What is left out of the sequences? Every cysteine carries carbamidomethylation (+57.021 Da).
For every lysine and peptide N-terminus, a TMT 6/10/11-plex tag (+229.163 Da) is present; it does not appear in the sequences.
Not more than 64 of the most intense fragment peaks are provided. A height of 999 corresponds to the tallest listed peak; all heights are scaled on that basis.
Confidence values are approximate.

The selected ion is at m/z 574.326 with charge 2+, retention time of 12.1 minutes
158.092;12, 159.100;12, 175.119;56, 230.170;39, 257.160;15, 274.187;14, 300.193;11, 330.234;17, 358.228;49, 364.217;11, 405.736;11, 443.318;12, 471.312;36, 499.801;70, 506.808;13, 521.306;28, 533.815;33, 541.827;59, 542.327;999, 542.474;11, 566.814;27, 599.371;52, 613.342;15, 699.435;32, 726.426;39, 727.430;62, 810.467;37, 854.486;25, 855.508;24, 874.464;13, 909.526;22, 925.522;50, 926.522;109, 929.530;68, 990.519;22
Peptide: QIQQM[Oxidation]VR
Confidence in the match: confident
PTMs: oxidation on M5; Molecular formula: C45[13C]4H87N14[15N]O14S; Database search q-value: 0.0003; Precursor neutral mass: 1146.637 Da; Order not shown by the fragments: none
Peak annotations:
| m/z | ion |
|---|---|
| 158.092 | y1-NH3 |
| 175.119 | y1 |
| 230.170 | whole tag |
| 257.160 | y2-NH3 |
| 274.187 | y2 |
| 330.234 | a1 |
| 358.228 | b1 |
| 443.318 | a2 |
| 471.312 | b2 |
| 542.327 | precursor-CH4SO++ |
| 599.371 | b3 |
| 613.342 | y5-CH4SO |
| 699.435 | a4 |
| 726.426 | y6-CH4SO |
| 727.430 | b4 |
| 810.467 | b5-CH4SO |
| 874.464 | b5 |

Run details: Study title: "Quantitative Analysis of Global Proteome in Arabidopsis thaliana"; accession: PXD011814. The sample was sourced from Arabidopsis thaliana. Sample details: material: seedling. Proteolytic enzyme: trypsin. The mass spectrometer used was Q Exactive, with HCD as the fragmentation method.